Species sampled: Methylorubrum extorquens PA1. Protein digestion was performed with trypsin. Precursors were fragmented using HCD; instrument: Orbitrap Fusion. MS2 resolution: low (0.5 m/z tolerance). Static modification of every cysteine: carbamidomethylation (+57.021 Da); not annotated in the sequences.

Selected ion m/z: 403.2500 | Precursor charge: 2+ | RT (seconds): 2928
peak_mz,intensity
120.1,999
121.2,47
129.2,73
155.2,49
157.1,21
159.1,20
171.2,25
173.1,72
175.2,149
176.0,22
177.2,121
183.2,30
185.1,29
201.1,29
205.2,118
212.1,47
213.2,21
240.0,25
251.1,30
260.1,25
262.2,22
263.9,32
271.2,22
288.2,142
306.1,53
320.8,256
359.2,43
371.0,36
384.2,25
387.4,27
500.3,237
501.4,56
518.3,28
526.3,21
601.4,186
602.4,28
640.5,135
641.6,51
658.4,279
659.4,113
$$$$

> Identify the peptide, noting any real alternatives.
* FGTVLLR: 99%

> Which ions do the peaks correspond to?
157.1	y1-H2O
175.2	y1
177.2	a2
205.2	b2
271.2	y2-NH3
288.2	y2 or b3-H2O
306.1	b3
320.8	y6-H2O^2
384.2	y3-NH3
500.3	y4
501.4	y4 iso1
518.3	b5
601.4	y5
602.4	y5 iso1
640.5	y6-H2O
641.6	y6-H2O iso1
658.4	y6
659.4	y6 iso1

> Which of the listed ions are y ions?
y1, y4, y5 and y6.

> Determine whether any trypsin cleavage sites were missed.
Missed cleavages: none.